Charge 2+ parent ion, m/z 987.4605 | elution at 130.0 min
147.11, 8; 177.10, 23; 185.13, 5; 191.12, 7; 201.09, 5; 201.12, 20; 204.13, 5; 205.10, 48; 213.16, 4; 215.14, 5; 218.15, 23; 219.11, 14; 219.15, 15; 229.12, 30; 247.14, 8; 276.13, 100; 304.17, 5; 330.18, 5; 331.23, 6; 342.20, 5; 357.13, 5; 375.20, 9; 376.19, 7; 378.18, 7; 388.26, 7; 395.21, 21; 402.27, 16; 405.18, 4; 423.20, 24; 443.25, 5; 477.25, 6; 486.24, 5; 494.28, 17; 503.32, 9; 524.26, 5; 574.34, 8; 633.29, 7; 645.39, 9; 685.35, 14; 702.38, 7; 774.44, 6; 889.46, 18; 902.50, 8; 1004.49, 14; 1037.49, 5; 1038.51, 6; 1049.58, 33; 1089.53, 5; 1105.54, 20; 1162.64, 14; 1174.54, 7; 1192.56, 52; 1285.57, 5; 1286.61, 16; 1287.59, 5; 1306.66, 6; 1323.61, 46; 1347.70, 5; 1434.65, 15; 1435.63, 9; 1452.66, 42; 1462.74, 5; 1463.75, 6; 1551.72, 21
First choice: GFAFVEMSTDDEAATAIAK (prob. 99%)
PTMs: none
Elemental formula: C86H132N20O31S
Calculated mass: 1972.9088 Da
Backbone bonds with an ion: 16 of 18
Protein: RNA-binding protein (B9G79_11775, A0A1Z3N9T6)
Organism: Bdellovibrio bacteriovorus
Residues whose order the peaks leave open: G1-F2
Identified fragments: 147.11 (y1); 177.10 (a2); 185.13 (AI internal); 191.12 (FA-CO internal); 201.09 (EA internal); 201.12 (y2-NH3); 205.10 (b2); 218.15 (y2); 219.11 (FA internal); 219.15 (FV-CO internal); 229.12 (VE internal); 247.14 (FV internal); 276.13 (b3); 331.23 (y3); 376.19 (FVE internal); 395.21 (a4); 402.27 (y4); 423.20 (b4); 503.32 (y5); 633.29 (b6-H2O); 645.39 (y7); 774.44 (y8); 889.46 (y9); 1004.49 (y10); 1105.54 (y11); 1174.54 (y12-H2O); 1192.56 (y12); 1323.61 (y13); 1434.65 (y14-H2O); 1435.63 (y14-NH3); 1452.66 (y14); 1551.72 (y15)

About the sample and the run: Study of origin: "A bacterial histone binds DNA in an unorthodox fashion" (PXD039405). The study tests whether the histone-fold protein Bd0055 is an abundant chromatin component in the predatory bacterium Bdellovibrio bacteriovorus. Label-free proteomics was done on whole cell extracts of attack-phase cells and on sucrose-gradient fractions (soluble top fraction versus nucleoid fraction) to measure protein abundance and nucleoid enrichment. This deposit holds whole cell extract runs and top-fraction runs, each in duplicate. Sample details: organism: Bdellovibrio bacteriovorus; material: cells; extract: whole cell extract; method: Q Exactive, HCD, 120 min gradient. Proteolysis: trypsin. Note that fragmentation was by HCD.